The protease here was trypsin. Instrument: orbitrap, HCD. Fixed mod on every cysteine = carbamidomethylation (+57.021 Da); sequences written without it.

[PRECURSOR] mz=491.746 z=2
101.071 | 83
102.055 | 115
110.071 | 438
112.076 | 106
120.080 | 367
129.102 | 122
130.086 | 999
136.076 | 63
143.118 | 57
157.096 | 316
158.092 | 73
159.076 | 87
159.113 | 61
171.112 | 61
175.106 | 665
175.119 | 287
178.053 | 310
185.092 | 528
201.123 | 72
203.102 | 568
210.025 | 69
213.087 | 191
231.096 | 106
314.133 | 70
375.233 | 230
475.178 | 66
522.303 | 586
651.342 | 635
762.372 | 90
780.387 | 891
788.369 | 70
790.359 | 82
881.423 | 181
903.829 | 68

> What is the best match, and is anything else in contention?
{"TTEEFSIR": "confident, 99%"}

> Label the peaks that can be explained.
imm. E: 102.06
imm. F: 120.08
y1-NH3: 158.09
a2: 175.11
y1: 175.12
b2-H2O: 185.09
SI internal: 201.12
b2: 203.10
TE-H2O internal: 213.09
TE internal: 231.10
b3-H2O: 314.13
y3: 375.23
y4: 522.30
y5: 651.34
y6-H2O: 762.37
y6: 780.39
b7-H2O: 790.36
y7: 881.42

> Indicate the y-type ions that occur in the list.
y1, y3, y4, y5, y6 and y7.

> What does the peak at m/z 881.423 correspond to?
Identity of m/z 881.423: y7 - the last 7 residues (TEEFSIR), charge 1+.